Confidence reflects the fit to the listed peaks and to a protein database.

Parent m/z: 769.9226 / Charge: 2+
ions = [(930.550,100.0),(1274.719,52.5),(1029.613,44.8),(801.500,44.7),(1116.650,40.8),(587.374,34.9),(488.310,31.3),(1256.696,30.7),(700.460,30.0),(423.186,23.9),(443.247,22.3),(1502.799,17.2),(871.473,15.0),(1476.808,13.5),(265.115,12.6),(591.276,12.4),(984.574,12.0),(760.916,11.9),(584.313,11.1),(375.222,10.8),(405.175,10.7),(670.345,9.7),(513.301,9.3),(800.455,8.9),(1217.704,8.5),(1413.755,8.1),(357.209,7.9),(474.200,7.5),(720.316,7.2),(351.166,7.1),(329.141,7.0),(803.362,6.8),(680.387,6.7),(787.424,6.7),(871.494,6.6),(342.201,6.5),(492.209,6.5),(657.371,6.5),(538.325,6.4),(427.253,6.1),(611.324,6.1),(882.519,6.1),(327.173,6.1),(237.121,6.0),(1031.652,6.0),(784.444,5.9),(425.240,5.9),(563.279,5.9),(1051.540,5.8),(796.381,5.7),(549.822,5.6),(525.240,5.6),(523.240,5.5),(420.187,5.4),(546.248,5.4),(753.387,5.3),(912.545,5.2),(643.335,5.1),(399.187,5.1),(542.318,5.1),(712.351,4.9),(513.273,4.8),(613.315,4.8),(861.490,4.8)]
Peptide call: YTGTSVETLVIEVK (high)
Precursor error: +4.4 ppm
Explained intensity: 67%
Bond coverage: 10 of 13
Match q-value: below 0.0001
Stretches of unproven order: Y1-T2, E12-K14
What each peak is:
237.12 → a2
265.12 → b2
342.20 → VIE internal
357.21 → y3-H2O
375.22 → y3
405.18 → b4-H2O
423.19 → b4
443.25 → VETL internal
488.31 → y4
492.21 → b5-H2O
549.82 → y10-H2O^2
587.37 → y5
591.28 → b6-H2O
700.46 → y6
720.32 → b7-H2O
760.92 → parent-H2O^2
801.50 → y7
912.55 → y8-H2O
930.55 → y8
1029.61 → y9
1051.54 → b10
1116.65 → y10
1217.70 → y11
1256.70 → y12-H2O
1274.72 → y12

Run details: The protein sample was treated with trypsin for digestion. Source instrument: timsTOF Pro.